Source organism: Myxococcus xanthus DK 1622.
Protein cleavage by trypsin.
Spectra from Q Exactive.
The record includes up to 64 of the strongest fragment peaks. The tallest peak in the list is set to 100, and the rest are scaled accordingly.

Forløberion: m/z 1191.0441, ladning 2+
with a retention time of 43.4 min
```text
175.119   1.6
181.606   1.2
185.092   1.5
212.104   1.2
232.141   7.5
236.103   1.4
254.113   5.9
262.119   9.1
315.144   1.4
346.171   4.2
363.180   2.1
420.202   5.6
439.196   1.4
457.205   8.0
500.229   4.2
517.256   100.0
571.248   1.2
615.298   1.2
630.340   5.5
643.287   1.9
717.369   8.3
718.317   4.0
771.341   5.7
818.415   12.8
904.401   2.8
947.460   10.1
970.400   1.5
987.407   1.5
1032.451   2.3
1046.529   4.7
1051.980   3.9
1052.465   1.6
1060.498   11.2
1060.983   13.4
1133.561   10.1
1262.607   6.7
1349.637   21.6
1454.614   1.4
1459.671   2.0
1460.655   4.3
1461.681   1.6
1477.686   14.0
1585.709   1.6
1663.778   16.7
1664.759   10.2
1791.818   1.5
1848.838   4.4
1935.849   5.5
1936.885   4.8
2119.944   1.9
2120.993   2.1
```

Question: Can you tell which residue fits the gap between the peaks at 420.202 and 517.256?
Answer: Between the peaks lies a gap of 97.054, matching proline (P), for which the residue mass is 97.053.

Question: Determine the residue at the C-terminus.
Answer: The residue is arginine (R).

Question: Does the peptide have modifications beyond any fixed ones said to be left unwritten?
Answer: The answer is no.

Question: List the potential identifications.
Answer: FNPSSGQWQSESVETSIPGMGR
Confidence: 0.99

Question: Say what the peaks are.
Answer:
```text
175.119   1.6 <y1>
181.606   1.2 <unknown>
185.092   1.5 <int. PS>
212.104   1.2 <int. NP>
232.141   7.5 <y2>
236.103   1.4 <unknown>
254.113   5.9 <unknown>
262.119   9.1 <b2>
315.144   1.4 <int. QW>
346.171   4.2 <unknown>
363.180   2.1 <y3>
420.202   5.6 <y4>
439.196   1.4 <unknown>
457.205   8.0 <int. PSSGQ>
500.229   4.2 <y5-17>
517.256   100.0 <y5>
571.248   1.2 <unknown>
615.298   1.2 <unknown>
630.340   5.5 <y6>
643.287   1.9 <int. PSSGQW>
717.369   8.3 <y7>
718.317   4.0 <b7>
771.341   5.7 <unknown>
818.415   12.8 <y8>
904.401   2.8 <b8>
947.460   10.1 <y9>
970.400   1.5 <unknown>
987.407   1.5 <unknown>
1032.451   2.3 <b9>
1046.529   4.7 <y10>
1051.980   3.9 <y20-17^2+>
1052.465   1.6 <unknown>
1060.498   11.2 <y20^2+>
1060.983   13.4 <unknown>
1133.561   10.1 <y11>
1262.607   6.7 <y12>
1349.637   21.6 <y13>
1454.614   1.4 <unknown>
1459.671   2.0 <y14-18>
1460.655   4.3 <y14-17>
1461.681   1.6 <unknown>
1477.686   14.0 <y14>
1585.709   1.6 <unknown>
1663.778   16.7 <y15>
1664.759   10.2 <unknown>
1791.818   1.5 <y16>
1848.838   4.4 <y17>
1935.849   5.5 <unknown>
1936.885   4.8 <unknown>
2119.944   1.9 <y20>
2120.993   2.1 <unknown>
```

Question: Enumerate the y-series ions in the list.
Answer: y1, y2, y3, y4, y5, y6, y7, y8, y9, y10, y11, y12, y13, y14, y15, y16, y17 and y20.

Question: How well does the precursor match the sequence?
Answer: The calculated value is m/z 1191.0450, and the resulting error is -0.7 ppm.